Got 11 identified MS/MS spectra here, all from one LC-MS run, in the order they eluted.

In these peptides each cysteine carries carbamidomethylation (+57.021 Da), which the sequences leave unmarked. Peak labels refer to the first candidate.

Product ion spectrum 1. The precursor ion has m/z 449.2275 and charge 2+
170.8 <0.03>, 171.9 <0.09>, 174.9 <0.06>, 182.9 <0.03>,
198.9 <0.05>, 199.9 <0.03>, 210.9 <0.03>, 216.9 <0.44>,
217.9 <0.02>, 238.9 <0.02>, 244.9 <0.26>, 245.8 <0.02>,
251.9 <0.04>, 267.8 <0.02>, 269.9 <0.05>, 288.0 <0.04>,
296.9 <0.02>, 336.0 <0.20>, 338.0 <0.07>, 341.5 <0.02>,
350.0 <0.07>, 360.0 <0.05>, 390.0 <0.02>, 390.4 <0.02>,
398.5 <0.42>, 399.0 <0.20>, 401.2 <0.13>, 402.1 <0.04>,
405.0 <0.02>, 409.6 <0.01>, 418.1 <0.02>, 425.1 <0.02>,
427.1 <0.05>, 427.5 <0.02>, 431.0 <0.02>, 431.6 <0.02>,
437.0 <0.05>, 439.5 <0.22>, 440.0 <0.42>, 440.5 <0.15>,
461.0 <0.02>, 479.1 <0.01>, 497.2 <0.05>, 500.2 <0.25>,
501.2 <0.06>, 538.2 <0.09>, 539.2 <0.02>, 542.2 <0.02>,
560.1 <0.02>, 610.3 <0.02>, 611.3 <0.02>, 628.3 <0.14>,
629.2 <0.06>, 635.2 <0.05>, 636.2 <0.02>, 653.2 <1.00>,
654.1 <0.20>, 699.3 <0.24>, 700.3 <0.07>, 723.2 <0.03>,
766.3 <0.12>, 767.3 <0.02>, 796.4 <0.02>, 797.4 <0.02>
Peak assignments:
- y1 +R, 174.9
- y2 +Y, 338.0
- y3 +V, 437.0
- y4 +T, 538.2
- y5 +D, 653.2
- y6 +I, 766.3
- b2 +MI, 244.9
- b3 +D, 360.0
- b4 +T, 461.0
- b6 +VY, 723.2
- y5-H2O, 635.2
- b5-H2O, 542.2
- a2, 216.9
- p-H2O 2+, 440.0
- y4 isotope, 539.2
- y5 isotope, 654.1
- y6 isotope, 767.3
What it could be:
  MIDTVYR (very high)

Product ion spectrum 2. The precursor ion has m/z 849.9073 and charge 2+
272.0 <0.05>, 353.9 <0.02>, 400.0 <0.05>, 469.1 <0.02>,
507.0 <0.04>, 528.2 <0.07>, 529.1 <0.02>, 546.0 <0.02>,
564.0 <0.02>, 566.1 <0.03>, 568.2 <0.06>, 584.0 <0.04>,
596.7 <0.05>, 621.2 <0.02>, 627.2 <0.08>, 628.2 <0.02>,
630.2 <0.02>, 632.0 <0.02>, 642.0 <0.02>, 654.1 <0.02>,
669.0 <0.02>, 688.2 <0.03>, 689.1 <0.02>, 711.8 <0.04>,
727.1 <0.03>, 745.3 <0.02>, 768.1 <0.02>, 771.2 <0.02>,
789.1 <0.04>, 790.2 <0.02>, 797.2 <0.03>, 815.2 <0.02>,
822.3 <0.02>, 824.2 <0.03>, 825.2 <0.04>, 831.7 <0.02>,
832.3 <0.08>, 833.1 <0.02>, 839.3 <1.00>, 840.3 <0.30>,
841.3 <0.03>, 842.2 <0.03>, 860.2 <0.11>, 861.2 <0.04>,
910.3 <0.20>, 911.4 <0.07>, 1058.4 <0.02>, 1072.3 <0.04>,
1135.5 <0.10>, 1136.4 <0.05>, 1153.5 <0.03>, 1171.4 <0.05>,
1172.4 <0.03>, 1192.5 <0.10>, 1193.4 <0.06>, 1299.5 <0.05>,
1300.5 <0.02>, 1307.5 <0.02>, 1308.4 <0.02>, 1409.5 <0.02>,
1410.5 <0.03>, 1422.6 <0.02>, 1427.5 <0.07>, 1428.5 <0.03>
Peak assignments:
- y2 +PR, 272.0
- y3 +Q, 400.0
- y4 +Q, 528.2
- y5 +V, 627.2
- y7 +PD, 839.3
- y8 +A, 910.3
- y10 +PQ, 1135.5
- y10 2+, 568.2
- y11 +G, 1192.5
- y11 2+, 596.7
- y12 +D, 1307.5
- y13 2+ +D, 711.8
- b4, 507.0
- b7 +GPQ, 789.1
- b8 +A, 860.2
- b10 +PD, 1072.3
- b11 +V, 1171.4
- b12 +Q, 1299.5
- b13 +Q, 1427.5
- y7-NH3, 822.3
- b7-H2O, 771.2
- b11-H2O, 1153.5
- b13-H2O, 1409.5
- b13-NH3, 1410.5
- a8, 832.3
- y4 isotope, 529.1
- y5 isotope, 628.2
- b7 isotope, 790.2
- y7 isotope, 840.3
- b8 isotope, 861.2
- y8 isotope, 911.4
- y10 isotope, 1136.4
- b11 isotope, 1172.4
- y11 isotope, 1193.4
- b12 isotope, 1300.5
- y12 isotope, 1308.4
- b13 isotope, 1428.5
What it could be:
  YLDDGPQAPDVQQPR (very high)

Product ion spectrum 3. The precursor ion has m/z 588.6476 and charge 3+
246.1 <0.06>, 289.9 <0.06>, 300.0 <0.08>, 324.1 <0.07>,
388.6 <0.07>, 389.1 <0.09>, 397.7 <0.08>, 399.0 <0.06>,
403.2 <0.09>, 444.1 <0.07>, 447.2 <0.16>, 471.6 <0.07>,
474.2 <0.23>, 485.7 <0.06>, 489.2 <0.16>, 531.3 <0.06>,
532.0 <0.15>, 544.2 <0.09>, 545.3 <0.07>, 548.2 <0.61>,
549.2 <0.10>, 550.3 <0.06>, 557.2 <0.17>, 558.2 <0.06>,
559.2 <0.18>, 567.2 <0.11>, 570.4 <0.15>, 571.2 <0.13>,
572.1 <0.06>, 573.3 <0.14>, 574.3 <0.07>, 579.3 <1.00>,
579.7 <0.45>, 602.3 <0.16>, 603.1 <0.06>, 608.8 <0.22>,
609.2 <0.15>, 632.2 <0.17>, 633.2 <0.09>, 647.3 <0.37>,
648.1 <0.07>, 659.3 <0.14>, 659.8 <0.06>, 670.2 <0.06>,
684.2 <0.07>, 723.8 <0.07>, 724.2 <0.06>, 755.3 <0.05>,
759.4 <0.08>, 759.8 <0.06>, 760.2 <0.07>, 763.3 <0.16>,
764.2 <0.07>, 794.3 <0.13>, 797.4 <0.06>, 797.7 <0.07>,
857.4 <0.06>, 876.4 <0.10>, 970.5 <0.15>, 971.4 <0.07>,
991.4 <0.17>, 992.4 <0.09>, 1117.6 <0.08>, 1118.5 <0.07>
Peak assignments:
- y2 +AR, 246.1
- y4 +NS, 447.2
- y5 +T, 548.2
- y6 +V, 647.3
- y7 +F, 794.3
- y7 2+, 397.7
- b5, 570.4
- b8 +GDD, 857.4
- b9 +L, 970.5
- b9 2+, 485.7
- b10 +F, 1117.6
- b10 2+, 559.2
- b11 2+ +V, 608.8
- b12 2+ +T, 659.3
- y5-NH3, 531.3
- y5 isotope, 549.2
- b9 isotope, 971.4
- b10 isotope, 1118.5
What it could be:
  KTQLVGDDLFVTNSAR (very high)

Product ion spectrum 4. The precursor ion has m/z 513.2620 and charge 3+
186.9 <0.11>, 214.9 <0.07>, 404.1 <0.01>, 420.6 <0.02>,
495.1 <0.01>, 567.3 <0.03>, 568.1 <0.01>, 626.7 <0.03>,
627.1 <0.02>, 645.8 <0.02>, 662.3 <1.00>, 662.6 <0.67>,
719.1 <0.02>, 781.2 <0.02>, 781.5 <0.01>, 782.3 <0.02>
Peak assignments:
- y5, 567.3
- y7 +DV, 781.2
- y11 2+, 626.7
- y12 2+ +A, 662.3
- b2 +TI, 214.9
- a2, 186.9
- y5 isotope, 568.1
What it could be:
  TIADDIKDVYGEAK (high)

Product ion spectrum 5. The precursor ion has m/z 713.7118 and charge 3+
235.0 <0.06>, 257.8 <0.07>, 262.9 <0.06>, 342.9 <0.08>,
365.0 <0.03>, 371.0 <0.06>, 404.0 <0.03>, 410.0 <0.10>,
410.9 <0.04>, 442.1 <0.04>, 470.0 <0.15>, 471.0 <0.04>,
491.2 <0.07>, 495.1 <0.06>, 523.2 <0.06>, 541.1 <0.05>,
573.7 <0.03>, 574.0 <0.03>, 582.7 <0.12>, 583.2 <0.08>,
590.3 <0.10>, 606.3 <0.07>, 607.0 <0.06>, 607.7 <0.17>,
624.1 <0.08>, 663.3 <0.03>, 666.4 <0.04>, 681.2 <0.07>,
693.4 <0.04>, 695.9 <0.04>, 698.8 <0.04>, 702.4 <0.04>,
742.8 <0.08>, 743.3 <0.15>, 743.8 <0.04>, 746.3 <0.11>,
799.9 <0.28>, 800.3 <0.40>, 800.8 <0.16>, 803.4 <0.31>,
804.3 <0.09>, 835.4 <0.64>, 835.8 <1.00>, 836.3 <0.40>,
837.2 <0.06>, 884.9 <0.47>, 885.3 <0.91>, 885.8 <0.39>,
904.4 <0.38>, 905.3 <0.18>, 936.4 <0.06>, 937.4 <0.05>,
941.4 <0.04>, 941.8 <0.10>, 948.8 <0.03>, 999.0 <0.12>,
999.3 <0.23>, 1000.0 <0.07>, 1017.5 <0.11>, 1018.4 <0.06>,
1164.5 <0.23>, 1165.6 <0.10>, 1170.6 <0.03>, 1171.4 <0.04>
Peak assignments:
- y13 2+, 743.3
- y14 2+ +N, 800.3
- y15 2+ +A, 835.8
- y16 2+ +V, 885.3
- y17 2+ +I, 941.8
- y18 2+ +D, 999.3
- b5, 470.0
- b5 isotope, 471.0
What it could be:
  AADIVANAPVTDHNFFLVPK (high)

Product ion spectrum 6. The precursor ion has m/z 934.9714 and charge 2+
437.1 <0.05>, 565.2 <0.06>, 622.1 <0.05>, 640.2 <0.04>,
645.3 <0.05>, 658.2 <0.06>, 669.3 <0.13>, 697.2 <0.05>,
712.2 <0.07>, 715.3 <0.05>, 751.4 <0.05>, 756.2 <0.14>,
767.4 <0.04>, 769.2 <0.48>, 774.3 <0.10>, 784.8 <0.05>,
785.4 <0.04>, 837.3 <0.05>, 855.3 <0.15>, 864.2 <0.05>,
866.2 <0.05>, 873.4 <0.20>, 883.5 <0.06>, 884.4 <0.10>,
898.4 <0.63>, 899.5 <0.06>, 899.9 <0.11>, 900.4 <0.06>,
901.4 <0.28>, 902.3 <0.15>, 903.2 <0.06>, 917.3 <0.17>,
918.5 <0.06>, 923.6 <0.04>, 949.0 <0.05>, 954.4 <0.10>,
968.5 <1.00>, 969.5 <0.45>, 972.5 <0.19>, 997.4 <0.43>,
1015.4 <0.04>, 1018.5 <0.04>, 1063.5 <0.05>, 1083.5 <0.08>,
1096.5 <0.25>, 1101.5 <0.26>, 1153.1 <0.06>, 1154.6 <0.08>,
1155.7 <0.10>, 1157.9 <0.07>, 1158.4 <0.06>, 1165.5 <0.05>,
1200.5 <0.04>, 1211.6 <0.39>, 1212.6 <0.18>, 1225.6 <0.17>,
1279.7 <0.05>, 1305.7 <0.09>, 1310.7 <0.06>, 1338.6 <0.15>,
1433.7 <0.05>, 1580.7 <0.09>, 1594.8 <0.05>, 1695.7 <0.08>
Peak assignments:
- y7, 669.3
- y10 +PSD, 968.5
- y11 +W, 1154.6
- y12 +G, 1211.6
- y13 +V, 1310.7
- b6, 658.2
- b7 +G, 715.3
- b8 +W, 901.4
- b11 +PSD, 1200.5
- b15, 1594.8
- y8-NH3, 767.4
- b6-H2O, 640.2
- b7-H2O, 697.2
- b8-H2O, 883.5
- b8-NH3, 884.4
- b12-H2O, 1279.7
- a8, 873.4
- b8 isotope, 902.3
- y10 isotope, 969.5
- y12 isotope, 1212.6
What it could be:
  ENIDSVGWPSDPILAGAK (high)

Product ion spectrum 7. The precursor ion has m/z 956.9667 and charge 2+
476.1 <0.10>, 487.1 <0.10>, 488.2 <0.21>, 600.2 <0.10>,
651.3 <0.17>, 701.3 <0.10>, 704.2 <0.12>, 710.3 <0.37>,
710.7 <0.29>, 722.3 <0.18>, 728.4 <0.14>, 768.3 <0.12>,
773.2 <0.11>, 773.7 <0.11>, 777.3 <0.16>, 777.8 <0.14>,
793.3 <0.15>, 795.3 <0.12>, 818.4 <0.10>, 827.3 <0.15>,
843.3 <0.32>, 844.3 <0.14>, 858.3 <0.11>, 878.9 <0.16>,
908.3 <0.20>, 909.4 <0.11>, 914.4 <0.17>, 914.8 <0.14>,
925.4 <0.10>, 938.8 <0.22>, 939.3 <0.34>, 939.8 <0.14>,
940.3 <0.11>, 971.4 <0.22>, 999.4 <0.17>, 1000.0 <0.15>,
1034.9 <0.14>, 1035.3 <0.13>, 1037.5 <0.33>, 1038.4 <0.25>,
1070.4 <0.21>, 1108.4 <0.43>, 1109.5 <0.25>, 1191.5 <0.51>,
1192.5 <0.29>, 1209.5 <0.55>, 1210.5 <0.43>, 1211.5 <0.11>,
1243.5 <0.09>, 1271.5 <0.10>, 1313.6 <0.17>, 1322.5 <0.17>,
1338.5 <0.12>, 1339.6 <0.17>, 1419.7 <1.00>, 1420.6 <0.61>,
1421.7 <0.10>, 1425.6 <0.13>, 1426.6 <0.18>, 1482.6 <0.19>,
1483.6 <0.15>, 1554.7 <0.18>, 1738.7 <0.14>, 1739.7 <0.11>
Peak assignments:
- y4, 488.2
- y5 +Y, 651.3
- y6 +A, 722.3
- y7 +A, 793.3
- y8 +D, 908.3
- y9 +E, 1037.5
- y10 +A, 1108.4
- y11 +T, 1209.5
- y12 +L, 1322.5
- y13 +P, 1419.7
- y13 2+, 710.3
- b7, 704.2
- b12, 1191.5
- b14 +AY, 1425.6
- b17 +SLL, 1738.7
- b5-H2O, 476.1
- b9-H2O, 858.3
- a8, 777.3
- y8 isotope, 909.4
- y9 isotope, 1038.4
- y10 isotope, 1109.5
- y11 isotope, 1210.5
- y13 isotope, 1420.6
- b17 isotope, 1739.7
What it could be:
  FSDGSPLTAEDAAYSLLR (very high)

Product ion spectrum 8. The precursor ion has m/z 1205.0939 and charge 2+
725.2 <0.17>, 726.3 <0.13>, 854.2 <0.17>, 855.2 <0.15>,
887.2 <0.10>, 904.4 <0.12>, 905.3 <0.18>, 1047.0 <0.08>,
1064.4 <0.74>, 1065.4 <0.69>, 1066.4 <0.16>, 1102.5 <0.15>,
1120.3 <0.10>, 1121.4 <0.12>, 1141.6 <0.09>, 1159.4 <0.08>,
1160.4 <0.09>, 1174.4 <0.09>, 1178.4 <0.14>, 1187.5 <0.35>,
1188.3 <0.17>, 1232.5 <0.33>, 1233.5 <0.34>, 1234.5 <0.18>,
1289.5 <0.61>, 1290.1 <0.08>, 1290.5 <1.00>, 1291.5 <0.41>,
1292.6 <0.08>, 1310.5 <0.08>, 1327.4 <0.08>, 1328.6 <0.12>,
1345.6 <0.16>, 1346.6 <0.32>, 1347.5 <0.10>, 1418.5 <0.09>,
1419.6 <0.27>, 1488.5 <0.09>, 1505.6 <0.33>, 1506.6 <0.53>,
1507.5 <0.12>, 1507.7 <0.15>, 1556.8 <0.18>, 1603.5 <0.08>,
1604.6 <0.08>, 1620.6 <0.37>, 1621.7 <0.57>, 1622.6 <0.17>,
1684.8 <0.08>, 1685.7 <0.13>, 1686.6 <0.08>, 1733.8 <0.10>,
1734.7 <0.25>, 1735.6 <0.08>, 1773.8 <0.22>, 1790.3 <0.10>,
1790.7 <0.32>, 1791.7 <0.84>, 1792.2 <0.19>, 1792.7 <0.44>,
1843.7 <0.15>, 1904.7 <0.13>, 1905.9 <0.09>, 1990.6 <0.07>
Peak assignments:
- y7, 725.2
- y8 +E, 854.2
- y10 +PL, 1064.4
- y12 +PA, 1232.5
- y13 +G, 1289.5
- y14 +E, 1418.5
- y15 +S, 1505.6
- y16 +D, 1620.6
- y17 +L, 1733.8
- y18 +G, 1790.7
- y21 2+ +STI, 1047.0
- b9, 904.4
- b14, 1345.6
- b17 +PLE, 1684.8
- y15-NH3, 1488.5
- y16-NH3, 1603.5
- y18-NH3, 1773.8
- b11-H2O, 1102.5
- b12-H2O, 1159.4
- b14-H2O, 1327.4
- b11 or y22 2+, 1120.3
- y16-NH3 isotope, 1604.6
What it could be:
  LGFSTIGLDSEGPAPLEGTFSGEK (high)

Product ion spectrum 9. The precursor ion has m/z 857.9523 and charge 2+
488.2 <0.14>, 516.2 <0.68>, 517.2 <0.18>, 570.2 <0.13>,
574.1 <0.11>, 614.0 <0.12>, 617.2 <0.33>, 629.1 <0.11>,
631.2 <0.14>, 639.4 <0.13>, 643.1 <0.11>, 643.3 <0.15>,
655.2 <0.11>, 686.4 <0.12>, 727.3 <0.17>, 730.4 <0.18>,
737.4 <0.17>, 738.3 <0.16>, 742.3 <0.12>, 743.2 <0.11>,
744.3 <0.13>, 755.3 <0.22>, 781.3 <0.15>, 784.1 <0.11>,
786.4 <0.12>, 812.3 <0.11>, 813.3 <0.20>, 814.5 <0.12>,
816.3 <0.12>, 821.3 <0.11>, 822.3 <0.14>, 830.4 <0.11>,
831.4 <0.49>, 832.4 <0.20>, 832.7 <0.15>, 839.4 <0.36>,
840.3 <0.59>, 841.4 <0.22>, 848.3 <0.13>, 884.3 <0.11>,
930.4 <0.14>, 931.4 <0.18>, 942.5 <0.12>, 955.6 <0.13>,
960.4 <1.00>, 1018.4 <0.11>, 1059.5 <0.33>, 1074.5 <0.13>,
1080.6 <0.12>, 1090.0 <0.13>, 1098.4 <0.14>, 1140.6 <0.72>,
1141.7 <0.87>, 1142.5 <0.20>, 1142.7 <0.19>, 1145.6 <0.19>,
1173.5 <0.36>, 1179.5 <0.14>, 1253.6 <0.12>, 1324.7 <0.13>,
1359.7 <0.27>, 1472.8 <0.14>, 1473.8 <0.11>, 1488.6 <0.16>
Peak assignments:
- y4, 488.2
- y5 +E, 617.2
- y6 +I, 730.4
- y7 +T, 831.4
- y8 +E, 960.4
- y9 +V, 1059.5
- y10 +N, 1173.5
- y11 +W, 1359.7
- y12 +E, 1488.6
- b6, 755.3
- b7 +E, 884.3
- b9 +TI, 1098.4
- b6-H2O, 737.4
- b9-H2O, 1080.6
- a6, 727.3
- y7 isotope, 832.4
What it could be:
  ILEWNVETIEAELR (very high)

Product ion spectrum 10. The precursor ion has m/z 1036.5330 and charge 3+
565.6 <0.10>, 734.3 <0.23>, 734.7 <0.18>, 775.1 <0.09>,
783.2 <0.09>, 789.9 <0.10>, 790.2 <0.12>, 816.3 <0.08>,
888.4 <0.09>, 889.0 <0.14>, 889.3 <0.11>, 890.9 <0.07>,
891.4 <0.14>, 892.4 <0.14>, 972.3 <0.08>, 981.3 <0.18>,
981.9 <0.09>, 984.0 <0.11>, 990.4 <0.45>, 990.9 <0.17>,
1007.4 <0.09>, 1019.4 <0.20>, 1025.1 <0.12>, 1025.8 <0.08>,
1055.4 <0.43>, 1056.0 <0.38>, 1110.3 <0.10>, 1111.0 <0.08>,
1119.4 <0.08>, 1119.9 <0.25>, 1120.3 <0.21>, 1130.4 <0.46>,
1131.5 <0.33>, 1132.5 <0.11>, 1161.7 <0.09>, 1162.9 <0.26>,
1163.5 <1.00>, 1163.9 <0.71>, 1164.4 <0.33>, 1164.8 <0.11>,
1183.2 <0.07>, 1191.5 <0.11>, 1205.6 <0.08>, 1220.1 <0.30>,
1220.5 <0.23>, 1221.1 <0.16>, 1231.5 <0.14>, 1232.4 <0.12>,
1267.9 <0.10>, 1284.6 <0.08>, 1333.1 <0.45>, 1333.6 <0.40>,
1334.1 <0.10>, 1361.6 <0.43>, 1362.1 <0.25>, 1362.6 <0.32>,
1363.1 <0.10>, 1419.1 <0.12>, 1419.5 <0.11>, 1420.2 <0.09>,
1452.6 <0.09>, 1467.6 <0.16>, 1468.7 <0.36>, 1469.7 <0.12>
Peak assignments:
- y7, 891.4
- y13 2+, 734.7
- y16 2+ +ALQ, 890.9
- y19 2+ +PTM, 1055.4
- y20 2+ +E, 1119.9
- y21 2+ +S, 1163.5
- y22 2+ +L, 1220.1
- y23 2+ +E, 1284.6
- y24 2+ +P, 1333.1
- y25 2+ +G, 1361.6
- y26 2+ +D, 1419.1
- y27 3+ +L, 984.0
- b8, 783.2
- y24 3+ or b18-H2O 2+, 889.0
- y13 or b28 2+, 1467.6
What it could be:
  TGLDGPELSEPTMALQPGHAVDFIIETLR (high)

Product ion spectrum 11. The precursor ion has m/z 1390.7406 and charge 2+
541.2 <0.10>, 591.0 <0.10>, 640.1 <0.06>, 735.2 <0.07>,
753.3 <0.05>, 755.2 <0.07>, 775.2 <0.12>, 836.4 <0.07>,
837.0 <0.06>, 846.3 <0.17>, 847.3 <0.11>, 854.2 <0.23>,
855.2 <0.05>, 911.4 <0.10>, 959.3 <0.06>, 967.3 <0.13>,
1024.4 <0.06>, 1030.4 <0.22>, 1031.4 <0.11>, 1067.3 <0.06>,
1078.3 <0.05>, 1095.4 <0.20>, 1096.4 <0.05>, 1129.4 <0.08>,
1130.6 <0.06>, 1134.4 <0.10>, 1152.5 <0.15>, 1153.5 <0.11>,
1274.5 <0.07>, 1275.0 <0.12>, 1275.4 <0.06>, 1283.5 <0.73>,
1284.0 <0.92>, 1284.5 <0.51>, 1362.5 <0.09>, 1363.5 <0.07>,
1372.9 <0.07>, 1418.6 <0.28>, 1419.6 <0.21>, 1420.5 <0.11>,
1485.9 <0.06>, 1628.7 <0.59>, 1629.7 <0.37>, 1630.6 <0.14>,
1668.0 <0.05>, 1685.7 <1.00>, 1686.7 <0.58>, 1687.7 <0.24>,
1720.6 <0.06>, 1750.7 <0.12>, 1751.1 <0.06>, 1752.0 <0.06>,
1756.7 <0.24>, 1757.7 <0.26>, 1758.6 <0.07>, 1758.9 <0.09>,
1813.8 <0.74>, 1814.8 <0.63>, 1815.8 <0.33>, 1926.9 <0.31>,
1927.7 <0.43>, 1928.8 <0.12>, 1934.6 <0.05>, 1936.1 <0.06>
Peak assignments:
- y6, 591.0
- y8 +AL, 775.2
- y9 +A, 846.3
- y10 +I, 959.3
- y11 +A, 1030.4
- y12 +V, 1129.4
- y15 +GTM, 1418.6
- y17 +PI, 1628.7
- y18 +G, 1685.7
- y19 +A, 1756.7
- y20 +G, 1813.8
- y21 +L, 1926.9
- y28 2+, 1284.0
- b8, 755.2
- b9 +V, 854.2
- b10 +L, 967.3
- b11 +G, 1024.4
- b12 +A, 1095.4
- b13 +G, 1152.5
- b15 +PI, 1362.5
- b19, 1750.7
- y28-H2O 2+, 1274.5
- b9-H2O, 836.4
- b13-H2O, 1134.4
- a12, 1067.3
- y9 isotope, 847.3
- b9 isotope, 855.2
- y11 isotope, 1031.4
- b12 isotope, 1096.4
- y12 isotope, 1130.6
- b13 isotope, 1153.5
- b15 isotope, 1363.5
- y17 isotope, 1629.7
- y18 isotope, 1686.7
- y19 isotope, 1757.7
- y20 isotope, 1814.8
- y21 isotope, 1927.7
What it could be:
  ITPGDTAVVLGAGPIGTMVAIAALAGGCAR (very high)

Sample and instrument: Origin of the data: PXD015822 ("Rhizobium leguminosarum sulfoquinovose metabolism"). The sample was taken from Rhizobium cf. leguminosarum. Sample details: material: whole cell lysate; treatment: sulfoquinovose. Digested with trypsin. Instrument and fragmentation method: LTQ Orbitrap Elite, CID. Low-resolution MS/MS; allow 0.5 m/z on fragment masses.